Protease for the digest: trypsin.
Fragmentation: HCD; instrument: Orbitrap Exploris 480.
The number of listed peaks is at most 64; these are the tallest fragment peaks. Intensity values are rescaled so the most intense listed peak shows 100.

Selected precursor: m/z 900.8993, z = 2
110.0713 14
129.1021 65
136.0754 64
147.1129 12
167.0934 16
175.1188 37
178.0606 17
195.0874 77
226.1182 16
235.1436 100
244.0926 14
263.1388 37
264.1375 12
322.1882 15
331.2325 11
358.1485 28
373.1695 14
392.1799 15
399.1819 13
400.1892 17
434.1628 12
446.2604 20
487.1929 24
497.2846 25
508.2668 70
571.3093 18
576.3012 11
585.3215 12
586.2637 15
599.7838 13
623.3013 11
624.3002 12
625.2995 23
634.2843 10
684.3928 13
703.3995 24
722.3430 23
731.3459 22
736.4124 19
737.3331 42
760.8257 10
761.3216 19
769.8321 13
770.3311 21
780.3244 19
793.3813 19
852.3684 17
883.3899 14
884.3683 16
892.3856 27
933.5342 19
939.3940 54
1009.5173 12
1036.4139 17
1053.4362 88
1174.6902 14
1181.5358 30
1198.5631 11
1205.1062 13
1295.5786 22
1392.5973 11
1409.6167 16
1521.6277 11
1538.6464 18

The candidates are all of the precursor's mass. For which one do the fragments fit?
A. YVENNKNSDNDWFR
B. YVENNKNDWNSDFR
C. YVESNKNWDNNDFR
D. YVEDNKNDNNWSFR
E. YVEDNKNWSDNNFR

(A)
Matched ions (b and y): 15 for A, 11 for B, 8 for C, 8 for D and 7 for E.

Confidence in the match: 99%
What each peak is: {"imm(Y)": 136.0754, "y1": 175.1188, "a2": 235.1436, "internal EN": 244.0926, "b2": 263.1388, "y2": 322.1882, "b3": 392.1799, "y3": 508.2668, "y4": 623.3013, "b6-NH3": 731.3459, "y5": 737.3331, "y12-H2O^2+": 760.8257, "y12-NH3^2+": 761.3216, "y12^2+": 769.8321, "y12^2+ iso1": 770.3311, "y6": 852.3684, "precursor-NH3^2+": 892.3856, "y7": 939.3940, "y8-NH3": 1036.4139, "y8": 1053.4362, "y9": 1181.5358, "y10": 1295.5786, "y11-NH3": 1392.5973, "y11": 1409.6167, "y12-NH3": 1521.6277, "y12": 1538.6464}